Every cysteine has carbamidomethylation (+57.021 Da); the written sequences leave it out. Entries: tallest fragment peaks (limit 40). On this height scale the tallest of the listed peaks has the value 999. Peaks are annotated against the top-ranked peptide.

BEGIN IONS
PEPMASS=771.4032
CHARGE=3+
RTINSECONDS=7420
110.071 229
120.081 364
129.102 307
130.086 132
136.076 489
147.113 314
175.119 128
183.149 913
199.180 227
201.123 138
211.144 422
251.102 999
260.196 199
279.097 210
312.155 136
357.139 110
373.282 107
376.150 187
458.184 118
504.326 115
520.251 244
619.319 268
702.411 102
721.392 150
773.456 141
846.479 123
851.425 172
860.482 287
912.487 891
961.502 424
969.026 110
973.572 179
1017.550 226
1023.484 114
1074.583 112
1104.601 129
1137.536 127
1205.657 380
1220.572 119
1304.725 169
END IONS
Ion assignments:
y_1 147.11
y_2 260.20
y_6 702.41
y_7 773.46
y_8 860.48
y_9 973.57
y_10 1104.60
y_11 1205.66
y_12 1304.73
y_13 2+ 721.39
y_17 2+ 912.49
y_18 2+ 969.03
y_19 2+ 1017.55
b_2 279.10
b_3 376.15
y_1-H2O 129.10
y_1-NH3 130.09
a_2 251.10
int. PL-CO 183.15
int. VT 201.12
int. PL 211.14
int. PDV 312.16
int. PDVAH 520.25
int. PDVAHV 619.32
immonium H 110.07
immonium Y 136.08
Ranking:
1) DYPLPDVAHVTMLSAS(fo)QKALK [85%]
2) something else [15%]
Mods: formylation on S16
Molecular formula: C103H166N26O32S
Calculated monoisotopic mass: 2311.1882 Da
Share of listed intensity explained: 77%
Bonds covered: 13 of 20
From protein: Cytochrome c oxidase subunit 4 isoform 1, mitochondrial (Cox4i1, P19783)
Residues: 43-63
Observed mass: 2311.188 Da
Residues the ladder does not order: D1-Y2, P5-A8, S16-A19

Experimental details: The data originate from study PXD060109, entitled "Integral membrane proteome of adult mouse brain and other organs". Derived from Mus musculus. The proteins underwent trypsin digestion.